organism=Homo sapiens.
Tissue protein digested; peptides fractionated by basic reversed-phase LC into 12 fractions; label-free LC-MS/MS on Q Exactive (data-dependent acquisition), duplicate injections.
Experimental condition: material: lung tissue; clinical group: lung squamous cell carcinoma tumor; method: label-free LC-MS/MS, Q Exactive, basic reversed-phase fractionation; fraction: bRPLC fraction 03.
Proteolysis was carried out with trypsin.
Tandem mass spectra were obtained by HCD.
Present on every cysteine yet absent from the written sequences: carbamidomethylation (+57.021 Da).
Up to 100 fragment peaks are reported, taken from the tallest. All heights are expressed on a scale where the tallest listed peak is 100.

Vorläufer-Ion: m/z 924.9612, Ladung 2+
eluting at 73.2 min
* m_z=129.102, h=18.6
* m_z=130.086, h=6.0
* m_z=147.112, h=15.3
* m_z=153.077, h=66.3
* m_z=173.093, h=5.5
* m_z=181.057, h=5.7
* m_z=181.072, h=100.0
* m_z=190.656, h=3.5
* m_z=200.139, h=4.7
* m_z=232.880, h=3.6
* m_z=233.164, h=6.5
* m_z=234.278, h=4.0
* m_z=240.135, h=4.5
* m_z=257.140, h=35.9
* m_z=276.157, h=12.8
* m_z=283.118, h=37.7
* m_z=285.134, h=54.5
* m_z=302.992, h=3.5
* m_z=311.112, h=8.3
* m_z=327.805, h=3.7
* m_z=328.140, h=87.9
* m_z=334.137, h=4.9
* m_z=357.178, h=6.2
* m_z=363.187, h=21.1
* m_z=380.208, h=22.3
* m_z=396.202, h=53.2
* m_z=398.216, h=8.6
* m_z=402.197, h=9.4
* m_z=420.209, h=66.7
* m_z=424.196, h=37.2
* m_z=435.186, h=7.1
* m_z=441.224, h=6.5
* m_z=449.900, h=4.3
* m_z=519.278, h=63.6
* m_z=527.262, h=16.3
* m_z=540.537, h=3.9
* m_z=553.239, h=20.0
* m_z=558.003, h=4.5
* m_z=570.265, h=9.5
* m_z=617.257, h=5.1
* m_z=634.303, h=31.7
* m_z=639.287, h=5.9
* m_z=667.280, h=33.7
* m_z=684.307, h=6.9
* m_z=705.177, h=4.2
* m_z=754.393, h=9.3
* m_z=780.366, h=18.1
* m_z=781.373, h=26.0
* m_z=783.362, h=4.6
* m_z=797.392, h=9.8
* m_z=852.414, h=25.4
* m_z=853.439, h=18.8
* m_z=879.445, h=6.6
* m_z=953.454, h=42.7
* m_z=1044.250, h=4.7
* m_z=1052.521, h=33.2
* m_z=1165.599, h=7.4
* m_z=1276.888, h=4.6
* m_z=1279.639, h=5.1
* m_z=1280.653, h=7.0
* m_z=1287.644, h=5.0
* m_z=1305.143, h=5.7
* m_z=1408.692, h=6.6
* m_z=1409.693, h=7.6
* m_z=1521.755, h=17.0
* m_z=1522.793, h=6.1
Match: (+43.01)-HFLENLVTAFDVGSEK - 0.99
Modifications: carbamylation on the N-terminus
Chemical formula: C83H125N21O27
Monoisotopic mass: 1847.9054 Da
Matched intensity: 63%
Bonds covered: 15 of 15
Protein match: Collagen alpha-1(XIV) chain (COL14A1, Q05707)
Position in protein: 179-194
Order not fixed by the main ion series: none
Fragment matches: y1 at 147.112, y2 at 276.157, y3 at 363.187, y4 at 420.209, y5 at 519.278, y6 at 634.303, y7 at 781.373, y8 at 852.414, y9 at 953.454, y10 at 1052.521, y11 at 1165.599, y12 at 1279.639, y13 at 1408.692, b1 at 181.072, b2 at 328.140, b3 at 441.224, b4 at 570.265, b5 at 684.307, b6 at 797.392, y1-H2O at 129.102, y1-NH3 at 130.086, y4-H2O at 402.197, b5-NH3 at 667.280, b6-NH3 at 780.366, a1 at 153.077, int TA at 173.093, int AFD at 334.137, int LEN at 357.178, int TAFD at 435.186, y12 13C at 1280.653, y13 13C at 1409.693